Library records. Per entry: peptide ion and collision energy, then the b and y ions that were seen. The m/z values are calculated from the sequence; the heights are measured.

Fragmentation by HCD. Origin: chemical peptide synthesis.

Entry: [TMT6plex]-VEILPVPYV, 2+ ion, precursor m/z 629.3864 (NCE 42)
281.150 380 y(2)
329.239 170 b(1)
378.202 210 y(3)
458.281 939 b(2)
571.365 869 b(3)
684.449 999 b(4)
781.502 190 b(5)
880.570 150 b(6)

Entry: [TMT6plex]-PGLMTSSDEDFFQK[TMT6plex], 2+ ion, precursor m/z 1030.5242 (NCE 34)
376.276 999 y(1)
384.244 340 b(2)
497.328 649 b(3)
504.334 410 y(2)
628.369 440 b(4)
651.403 290 y(3)
729.417 230 b(5)
798.471 729 y(4)
816.449 130 b(6)
903.481 60 b(7)
913.498 150 y(5)
1018.508 300 b(8)
1042.541 250 y(6)
1147.550 70 b(9)
1157.568 50 y(7)
1244.600 70 y(8)
1262.577 300 b(10)
1331.632 80 y(9)
1409.646 50 b(11)
1432.679 70 y(10)
1563.720 70 y(11)
1733.825 30 y(13)

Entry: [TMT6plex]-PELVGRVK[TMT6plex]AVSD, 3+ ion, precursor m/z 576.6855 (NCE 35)
134.045 143 y(1)
221.077 535 y(2)
441.274 606 b(6)^2
456.266 749 b(2)
530.819 143 y(8)^2
569.350 999 b(3)
580.353 143 y(9)^2
636.896 678 y(10)^2
668.418 464 b(4)
701.417 143 y(11)^2
725.440 143 b(5)
748.440 143 y(5)
847.509 250 y(6)

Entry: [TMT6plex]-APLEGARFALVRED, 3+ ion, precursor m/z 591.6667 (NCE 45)
134.045 90 y(1)
301.207 999 b(1)
398.260 170 b(2)
419.188 80 y(3)
462.777 150 b(7)^2
511.344 509 b(3)
518.257 100 y(4)
536.311 50 b(8)^2
567.307 210 y(10)^2
571.830 270 b(9)^2
628.372 150 b(10)^2
631.341 160 y(5)
640.387 250 b(4)
677.906 70 b(11)^2
697.408 200 b(5)
702.378 270 y(6)
736.896 130 y(13)^2
768.445 80 b(6)
849.446 350 y(7)
1071.615 70 b(8)

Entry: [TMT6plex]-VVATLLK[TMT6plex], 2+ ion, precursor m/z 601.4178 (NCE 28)
329.239 999 b(1)
376.276 500 y(1)
428.307 460 b(2)
437.302 20 y(6)^2
489.360 340 y(2)
499.344 370 b(3)
600.392 150 b(4)
703.492 250 y(4)
713.476 160 b(5)
774.529 290 y(5)
826.560 130 b(6)
873.597 400 y(6)

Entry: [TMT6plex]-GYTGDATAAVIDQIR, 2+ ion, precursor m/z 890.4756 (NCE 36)
175.119 380 y(1)
287.192 300 b(1)
288.203 70 y(2)
416.262 999 y(3)
450.255 240 b(2)
531.289 70 y(4)
551.303 120 b(3)
608.324 50 b(4)
644.373 50 y(5)
723.351 430 b(5)
743.441 30 y(6)
794.388 110 b(6)
814.478 60 y(7)
885.515 50 y(8)
895.436 110 b(7)
966.473 110 b(8)
986.563 50 y(9)
1037.510 180 b(9)
1057.600 250 y(10)
1136.578 90 b(10)
1172.627 20 y(11)
1229.648 50 y(12)
1249.663 20 b(11)
1330.696 30 y(13)
1364.690 40 b(12)

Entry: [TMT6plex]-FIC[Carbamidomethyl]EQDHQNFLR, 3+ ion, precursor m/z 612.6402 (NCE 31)
175.119 634 y(1)
288.203 85 y(2)
377.239 97 b(1)
407.720 840 y(6)^2
435.271 110 y(3)
465.233 292 y(7)^2
490.323 451 b(2)
549.314 585 y(4)
580.274 341 b(7)^2
644.303 366 b(8)^2
650.353 366 b(3)
673.799 110 y(10)^2
677.373 999 y(5)
701.325 463 b(9)^2
730.341 97 y(11)^2
774.859 500 b(10)^2
779.396 536 b(4)
814.432 451 y(6)
831.401 122 b(11)^2
907.455 97 b(5)
929.459 414 y(7)
1022.481 804 b(6)
1186.560 73 y(9)

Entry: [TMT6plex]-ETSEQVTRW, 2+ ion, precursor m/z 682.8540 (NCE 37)
205.097 87 y(1)
359.213 434 b(1)
361.198 87 y(2)
460.260 217 b(2)
462.246 87 y(3)
547.292 304 b(3)
561.314 87 y(4)
580.809 391 b(8)^2
676.335 825 b(4)
689.373 261 y(5)
804.394 999 b(5)
818.416 43 y(6)
903.462 304 b(6)
905.448 174 y(7)
1004.510 174 b(7)
1006.495 348 y(8)

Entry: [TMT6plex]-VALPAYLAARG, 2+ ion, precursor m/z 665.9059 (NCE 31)
232.140 20 y(2)
303.178 30 y(3)
329.239 649 b(1)
374.215 40 y(4)
400.276 639 b(2)
409.730 20 y(8)^2
487.299 40 y(5)
513.360 919 b(3)
628.390 599 b(10)^2
650.362 40 y(6)
681.450 250 b(5)
721.399 40 y(7)
818.452 999 y(8)
844.513 280 b(6)
931.536 250 y(9)
957.597 120 b(7)
1002.573 679 y(10)
1028.634 70 b(8)
1099.671 30 b(9)

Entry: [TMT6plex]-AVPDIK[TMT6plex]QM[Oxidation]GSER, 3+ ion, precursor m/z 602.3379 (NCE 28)
175.119 400 y(1)
301.207 200 b(1)
400.276 333 b(2)
541.852 200 b(6)^2
597.329 999 y(8)^2
605.882 133 b(7)^2
612.355 666 b(4)
703.369 67 y(10)^2
815.947 67 b(11)^2

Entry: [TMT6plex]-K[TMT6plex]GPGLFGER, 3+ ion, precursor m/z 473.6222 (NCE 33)
175.119 879 y(1)
294.218 120 b(1)^2
322.728 120 b(2)^2
361.183 20 y(3)
371.255 10 b(3)^2
388.208 10 y(7)^2
399.766 130 b(4)^2
456.308 380 b(5)^2
508.251 80 y(4)
529.842 320 b(6)^2
558.352 370 b(7)^2
587.428 30 b(1)
621.336 20 y(5)
622.874 999 b(8)^2
644.450 10 b(2)
678.357 40 y(6)
775.410 50 y(7)
832.431 90 y(8)

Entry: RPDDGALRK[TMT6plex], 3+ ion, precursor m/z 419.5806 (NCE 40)
254.161 180 b(2)
369.188 300 b(3)
376.276 999 y(1)
387.263 410 y(5)^2
441.233 80 b(8)^2
444.777 230 y(6)^2
484.215 490 b(4)
502.290 160 y(7)^2
541.237 360 b(5)
550.817 340 y(8)^2
612.274 420 b(6)
725.358 110 b(7)